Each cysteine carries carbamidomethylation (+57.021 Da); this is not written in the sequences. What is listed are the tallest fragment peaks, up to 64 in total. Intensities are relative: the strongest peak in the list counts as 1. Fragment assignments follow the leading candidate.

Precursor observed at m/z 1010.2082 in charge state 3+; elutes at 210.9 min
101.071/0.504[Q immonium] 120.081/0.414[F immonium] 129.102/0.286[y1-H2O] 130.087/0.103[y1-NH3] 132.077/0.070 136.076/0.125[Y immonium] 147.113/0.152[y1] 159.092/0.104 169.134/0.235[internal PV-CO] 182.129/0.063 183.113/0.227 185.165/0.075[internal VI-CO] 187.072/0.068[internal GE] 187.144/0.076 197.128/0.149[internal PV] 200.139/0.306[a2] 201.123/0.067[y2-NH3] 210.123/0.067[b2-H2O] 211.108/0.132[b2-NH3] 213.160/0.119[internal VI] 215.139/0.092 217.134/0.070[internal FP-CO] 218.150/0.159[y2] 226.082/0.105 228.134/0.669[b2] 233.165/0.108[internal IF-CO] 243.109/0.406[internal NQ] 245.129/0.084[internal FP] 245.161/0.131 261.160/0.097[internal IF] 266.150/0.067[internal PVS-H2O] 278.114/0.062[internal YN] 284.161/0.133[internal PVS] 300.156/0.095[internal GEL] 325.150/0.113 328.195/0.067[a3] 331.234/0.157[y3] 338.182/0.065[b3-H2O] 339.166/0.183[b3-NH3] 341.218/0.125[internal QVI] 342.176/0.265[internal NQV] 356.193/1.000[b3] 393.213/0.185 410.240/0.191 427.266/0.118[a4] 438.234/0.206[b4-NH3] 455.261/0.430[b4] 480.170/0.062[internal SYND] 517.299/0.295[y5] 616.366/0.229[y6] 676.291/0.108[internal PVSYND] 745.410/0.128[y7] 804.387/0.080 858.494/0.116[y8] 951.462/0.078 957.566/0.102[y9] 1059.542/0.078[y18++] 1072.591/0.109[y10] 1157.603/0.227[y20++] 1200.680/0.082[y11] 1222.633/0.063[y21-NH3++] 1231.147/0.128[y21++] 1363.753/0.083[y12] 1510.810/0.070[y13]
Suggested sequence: LNQVIFPVSYNDKFYKDVLEVGELAK
Conf.: 99%
Modified residues: none
Formula: C142H218N32O41
Calculated monoisotopic mass: 3027.5957 Da
Precursor mass error: +2.3 ppm
Explained intensity: 86%
From protein: N-alpha-acetyltransferase 50 (NAA50, Q9GZZ1)
Species: Homo sapiens
Neutral mass: 3027.603 Da
Residues the ladder does not order: L1-N2, P7-V8, S9-K13, G22-E23

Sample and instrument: The sample analysed here came from Homo sapiens. Sample conditions: strain: ZR-75-1; material: cultured breast cancer cells; health: breast carcinoma cell line; method: label-free LC-MS/MS, Q Exactive. The protease here was trypsin. Which fragmentation method? HCD.